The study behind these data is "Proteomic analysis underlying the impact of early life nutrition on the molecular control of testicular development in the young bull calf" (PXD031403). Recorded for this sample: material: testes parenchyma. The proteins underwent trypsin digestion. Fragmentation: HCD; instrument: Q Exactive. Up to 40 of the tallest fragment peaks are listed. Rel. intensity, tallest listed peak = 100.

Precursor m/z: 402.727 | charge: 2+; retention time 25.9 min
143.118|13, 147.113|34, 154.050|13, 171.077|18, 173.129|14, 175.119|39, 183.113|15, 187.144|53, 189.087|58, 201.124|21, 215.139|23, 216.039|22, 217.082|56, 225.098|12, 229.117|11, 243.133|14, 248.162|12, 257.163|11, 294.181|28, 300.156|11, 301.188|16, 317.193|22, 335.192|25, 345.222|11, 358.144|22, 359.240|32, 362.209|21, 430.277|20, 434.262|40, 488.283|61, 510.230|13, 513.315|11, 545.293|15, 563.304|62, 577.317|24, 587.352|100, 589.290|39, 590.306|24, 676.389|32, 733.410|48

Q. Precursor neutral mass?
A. M = (m/z − 1.00728) × 2 = 803.439 Da.

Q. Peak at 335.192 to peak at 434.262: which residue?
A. The step is 99.070; valine (V) has residue mass 99.068 and matches it.

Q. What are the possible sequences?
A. AGLEVSTK
How sure: 99%
Alternative assignments: none

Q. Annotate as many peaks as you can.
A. 147.113 y1, 248.162 y2, 300.156 internal GLE, 335.192 y3, 434.262 y4, 545.293 y5-H2O, 563.304 y5, 676.389 y6, 733.410 y7

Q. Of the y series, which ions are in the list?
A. y1, y2, y3, y4, y5, y6 and y7.

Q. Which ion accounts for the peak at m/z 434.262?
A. m/z 434.262 represents y4, namely the last 4 residues (VSTK), charge 1+.

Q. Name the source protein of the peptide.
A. Fibulin-2 (FBLN2, E1BEB4), residues 408 to 415.

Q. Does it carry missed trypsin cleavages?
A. Count: 0.